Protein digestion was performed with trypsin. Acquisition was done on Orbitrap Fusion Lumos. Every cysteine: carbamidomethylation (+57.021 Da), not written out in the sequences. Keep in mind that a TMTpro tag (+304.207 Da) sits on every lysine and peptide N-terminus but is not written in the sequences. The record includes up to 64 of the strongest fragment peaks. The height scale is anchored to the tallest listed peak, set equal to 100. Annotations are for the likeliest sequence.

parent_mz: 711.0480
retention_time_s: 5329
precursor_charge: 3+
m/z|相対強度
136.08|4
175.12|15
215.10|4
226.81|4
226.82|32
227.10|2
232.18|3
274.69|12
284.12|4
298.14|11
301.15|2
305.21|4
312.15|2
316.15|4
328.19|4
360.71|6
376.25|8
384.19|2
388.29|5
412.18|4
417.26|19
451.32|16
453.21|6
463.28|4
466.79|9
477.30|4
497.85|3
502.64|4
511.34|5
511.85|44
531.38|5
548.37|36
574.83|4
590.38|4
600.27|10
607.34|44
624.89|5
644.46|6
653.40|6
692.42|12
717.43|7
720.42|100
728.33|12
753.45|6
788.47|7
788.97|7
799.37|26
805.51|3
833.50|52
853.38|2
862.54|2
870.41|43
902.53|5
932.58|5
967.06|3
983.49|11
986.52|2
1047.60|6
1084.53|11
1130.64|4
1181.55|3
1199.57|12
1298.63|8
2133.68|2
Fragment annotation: 175.12 [y1 +R]; 453.21 [y3 +YD]; 600.27 [y4 +F]; 728.33 [y5 +Q]; 799.37 [y6 +A]; 870.41 [y7 +A]; 983.49 [y8 +L]; 1084.53 [y9 +T]; 1199.57 [y10 +D]; 1298.63 [y11 +V]; 376.25 [b1 +A]; 463.28 [b2 +S]; 607.34 [b4 +SG]; 720.42 [b5 +L]; 833.50 [b6 +I]; 932.58 [b7 +V]; 1047.60 [b8 +D]; 853.38 [y7-NH3]; 1181.55 [y10-H2O]; 1130.64 [b9-H2O]; 692.42 [a5]; 805.51 [a6]; 215.10 [internal VD]; 298.14 [internal VDT-H2O]; 316.15 [internal VDT]; 328.19 [internal IVD]; 136.08 [imm(Y)]; 305.21 [whole tag]
Sequence: ASSGLIVDTLAAQFYDR (0.99)
Mods: only the fixed ones; Elemental formula: C89[13C]7H152N22[15N]2O30; Error: -2.8 ppm; Matched intensity: 60%; Cleavages seen: 14 of 16; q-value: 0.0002; Precursor neutral mass: 2130.122 Da; Order taken from the database: S3-G4, Y15-D16